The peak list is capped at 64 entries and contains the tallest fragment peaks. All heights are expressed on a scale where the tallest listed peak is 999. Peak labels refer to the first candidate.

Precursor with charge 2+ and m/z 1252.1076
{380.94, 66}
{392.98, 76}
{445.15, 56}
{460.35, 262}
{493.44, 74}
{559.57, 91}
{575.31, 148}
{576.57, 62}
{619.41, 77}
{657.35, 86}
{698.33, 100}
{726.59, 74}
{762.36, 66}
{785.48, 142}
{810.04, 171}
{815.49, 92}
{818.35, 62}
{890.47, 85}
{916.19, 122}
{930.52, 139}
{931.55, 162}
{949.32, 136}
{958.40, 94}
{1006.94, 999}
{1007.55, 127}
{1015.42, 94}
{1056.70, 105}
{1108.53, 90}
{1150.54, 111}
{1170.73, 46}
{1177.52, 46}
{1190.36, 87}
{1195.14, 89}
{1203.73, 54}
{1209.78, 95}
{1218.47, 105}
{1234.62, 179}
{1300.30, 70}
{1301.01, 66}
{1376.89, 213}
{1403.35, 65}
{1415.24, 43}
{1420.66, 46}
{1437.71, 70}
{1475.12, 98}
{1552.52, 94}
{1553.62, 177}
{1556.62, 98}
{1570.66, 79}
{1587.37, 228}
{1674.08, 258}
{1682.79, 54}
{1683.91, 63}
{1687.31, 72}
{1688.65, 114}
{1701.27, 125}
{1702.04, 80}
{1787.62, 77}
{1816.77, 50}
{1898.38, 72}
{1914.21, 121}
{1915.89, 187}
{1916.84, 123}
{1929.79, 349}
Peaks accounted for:
ion	m/z
y18²⁺	1006.94
y4	460.35
y5	575.31
y7-H2O	785.48
b9-NH3	958.40
y6-NH3	657.35
b14-NH3	1570.66
b3	392.98
b15-NH3	1683.91
b15-H2O	1682.79
b11	1203.73
Sequence: DNYVPEVSALDQE[Methyl]IIEVDPDTK (fairly high)
Modifications: methylation on E13
Theoretical neutral mass: 2502.2013 Da
Explained intensity: 26%
Backbone bonds with an ion: 5 of 21
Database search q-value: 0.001
Observed mass: 2502.201 Da
Stretches of unproven order: D1-Y3, P5-D11, Q12-V17, P19-K22

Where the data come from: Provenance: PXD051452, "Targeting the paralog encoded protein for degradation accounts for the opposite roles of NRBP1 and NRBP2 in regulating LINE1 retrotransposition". Sample organism: Homo sapiens. Recorded for this sample: strain: MCF-7; material: cells; extract: immunoprecipitate, in-gel trypsin digest. Enzymatic digestion was performed using trypsin. Low-resolution MS/MS; allow 0.5 m/z on fragment masses.